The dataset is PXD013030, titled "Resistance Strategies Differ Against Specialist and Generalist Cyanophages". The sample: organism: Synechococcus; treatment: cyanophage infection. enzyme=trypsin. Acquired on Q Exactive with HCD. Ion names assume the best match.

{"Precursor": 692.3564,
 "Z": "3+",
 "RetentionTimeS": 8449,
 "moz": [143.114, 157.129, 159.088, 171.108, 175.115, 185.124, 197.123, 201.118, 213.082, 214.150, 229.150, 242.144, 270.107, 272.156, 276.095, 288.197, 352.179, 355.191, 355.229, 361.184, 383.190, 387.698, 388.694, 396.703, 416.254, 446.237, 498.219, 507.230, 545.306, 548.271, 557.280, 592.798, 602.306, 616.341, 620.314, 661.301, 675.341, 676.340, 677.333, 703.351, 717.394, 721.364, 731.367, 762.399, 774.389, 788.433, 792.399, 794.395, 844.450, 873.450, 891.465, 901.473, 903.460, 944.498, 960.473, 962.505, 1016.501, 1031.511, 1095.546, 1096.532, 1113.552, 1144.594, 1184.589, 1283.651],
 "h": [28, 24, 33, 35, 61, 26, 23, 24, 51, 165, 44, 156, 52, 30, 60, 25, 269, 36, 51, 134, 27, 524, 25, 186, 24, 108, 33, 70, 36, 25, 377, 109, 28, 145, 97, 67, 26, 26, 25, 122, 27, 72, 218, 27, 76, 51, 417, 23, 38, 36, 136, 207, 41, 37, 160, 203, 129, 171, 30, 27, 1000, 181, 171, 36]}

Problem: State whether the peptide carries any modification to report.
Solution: No, nothing to report.

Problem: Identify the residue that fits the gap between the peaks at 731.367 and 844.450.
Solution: The two peaks differ by 113.083; this matches leucine or isoleucine (L/I), residue mass 113.084.

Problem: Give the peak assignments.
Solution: 545.31 = y(4) | 616.34 = y(5) | 731.37 = y(6) | 844.45 = y(7) | 901.47 = y(8) | 1016.50 = y(9) | 1113.55 = y(10) | 557.28 = y(10)^2 | 1184.59 = y(11) | 592.80 = y(11)^2 | 1283.65 = y(12) | 507.23 = b(6) | 620.31 = b(7) | 721.36 = b(8) | 361.18 = b(8)^2 | 792.40 = b(9) | 396.70 = b(9)^2 | 891.47 = b(10) | 446.24 = b(10)^2 | 962.51 = b(11) | 1095.55 = y(10)-H2O | 1096.53 = y(10)-NH3 | 548.27 = y(10)-H2O^2 | 602.31 = b(7)-H2O | 703.35 = b(8)-H2O | 352.18 = b(8)-H2O^2 | 774.39 = b(9)-H2O | 387.70 = b(9)-H2O^2 | 873.45 = b(10)-H2O | 944.50 = b(11)-H2O | 270.11 = int PDG | 383.19 = int VAPD | 498.22 = int PDGID

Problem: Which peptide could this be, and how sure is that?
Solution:
1. GHGSPAITAVAPDGIDAEQLR - 99%

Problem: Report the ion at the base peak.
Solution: Identity of m/z 1113.552: y(10) - the last 10 residues (PDGIDAEQLR), charge 1+.